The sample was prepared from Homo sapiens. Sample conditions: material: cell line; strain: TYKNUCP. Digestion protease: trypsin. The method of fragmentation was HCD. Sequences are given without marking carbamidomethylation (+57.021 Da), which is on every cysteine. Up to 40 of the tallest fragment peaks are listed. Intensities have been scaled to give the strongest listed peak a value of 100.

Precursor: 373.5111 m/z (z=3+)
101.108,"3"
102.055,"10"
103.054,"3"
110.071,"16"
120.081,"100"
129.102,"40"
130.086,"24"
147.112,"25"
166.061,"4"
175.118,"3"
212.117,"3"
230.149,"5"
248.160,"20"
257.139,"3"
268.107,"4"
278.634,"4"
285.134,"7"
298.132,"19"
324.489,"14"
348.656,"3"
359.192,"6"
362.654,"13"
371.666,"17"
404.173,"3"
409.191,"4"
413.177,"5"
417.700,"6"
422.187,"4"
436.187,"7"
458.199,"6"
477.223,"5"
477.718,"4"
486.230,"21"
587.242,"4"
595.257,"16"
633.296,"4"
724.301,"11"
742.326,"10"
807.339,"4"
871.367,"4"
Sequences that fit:
1) FHRDADETK - 99%
Mods: none | Bond coverage: 6 of 8 | Organism: Homo sapiens | Neutral mass: 1117.511 Da | Order not fixed by the main ion series: R3-D4, A5-D6
Fragment annotation:
imm K	101.11
imm E	102.06
imm H	110.07
imm F	120.08
y1-H2O	129.10
y1-NH3	130.09
y1	147.11
b3-H2O++	212.12
y2-H2O	230.15
y2	248.16
a2	257.14
b4++	278.63
b2	285.13
y8+++	324.49
y3-H2O	359.19
b6++	371.67
y7-NH3++	409.19
y7++	417.70
b7++	436.19
internal-RDAD	458.20
y8-H2O++	477.22
y8-NH3++	477.72
y8++	486.23
b6	742.33
b7	871.37